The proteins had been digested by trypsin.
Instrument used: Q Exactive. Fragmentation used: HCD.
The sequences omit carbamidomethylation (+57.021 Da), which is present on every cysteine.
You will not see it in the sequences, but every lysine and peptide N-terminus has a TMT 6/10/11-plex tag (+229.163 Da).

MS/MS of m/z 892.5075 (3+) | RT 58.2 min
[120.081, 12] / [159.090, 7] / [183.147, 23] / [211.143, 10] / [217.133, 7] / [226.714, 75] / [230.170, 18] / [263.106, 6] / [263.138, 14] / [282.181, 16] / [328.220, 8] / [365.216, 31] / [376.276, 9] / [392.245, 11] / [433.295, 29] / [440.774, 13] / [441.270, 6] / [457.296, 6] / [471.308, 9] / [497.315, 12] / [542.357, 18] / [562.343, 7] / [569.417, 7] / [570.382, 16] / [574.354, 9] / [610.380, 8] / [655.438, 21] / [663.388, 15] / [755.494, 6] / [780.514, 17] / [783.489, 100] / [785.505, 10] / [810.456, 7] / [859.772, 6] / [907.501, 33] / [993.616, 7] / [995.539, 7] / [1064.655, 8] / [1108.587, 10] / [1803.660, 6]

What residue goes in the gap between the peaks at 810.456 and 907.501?
Measured gap 97.045 versus residue mass 97.053: a match to proline (P).

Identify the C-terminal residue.
It is lysine (K).

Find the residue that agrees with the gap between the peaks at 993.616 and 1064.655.
The distance between the peaks is 71.039, which fits the residue mass of alanine (A), 71.037.

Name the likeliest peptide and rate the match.
AGLALQPIATALFANSPFTEGK (very high)

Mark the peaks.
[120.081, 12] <immonium F> / [159.090, 7] <none> / [183.147, 23] <int PI-CO> / [211.143, 10] <int PI> / [217.133, 7] <none> / [226.714, 75] <none> / [230.170, 18] <tag ion> / [263.106, 6] <none> / [263.138, 14] <none> / [282.181, 16] <int PIA> / [328.220, 8] <none> / [365.216, 31] <none> / [376.276, 9] <y1> / [392.245, 11] <none> / [433.295, 29] <y2> / [440.774, 13] <none> / [441.270, 6] <none> / [457.296, 6] <none> / [471.308, 9] <b3> / [497.315, 12] <none> / [542.357, 18] <b4> / [562.343, 7] <y3> / [569.417, 7] <none> / [570.382, 16] <none> / [574.354, 9] <none> / [610.380, 8] <none> / [655.438, 21] <b5> / [663.388, 15] <y4> / [755.494, 6] <a6> / [780.514, 17] <none> / [783.489, 100] <b6> / [785.505, 10] <none> / [810.456, 7] <y5> / [859.772, 6] <none> / [907.501, 33] <y6> / [993.616, 7] <b8> / [995.539, 7] <none> / [1064.655, 8] <b9> / [1108.587, 10] <y8> / [1803.660, 6] <none>

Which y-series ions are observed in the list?
y1, y2, y3, y4, y5, y6 and y8.

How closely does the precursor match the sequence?
The error is -3.5 ppm, given a calculated m/z of 892.5106.

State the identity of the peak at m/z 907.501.
What appears at m/z 907.501 is y6, namely the last 6 residues (PFTEGK), charge 1+.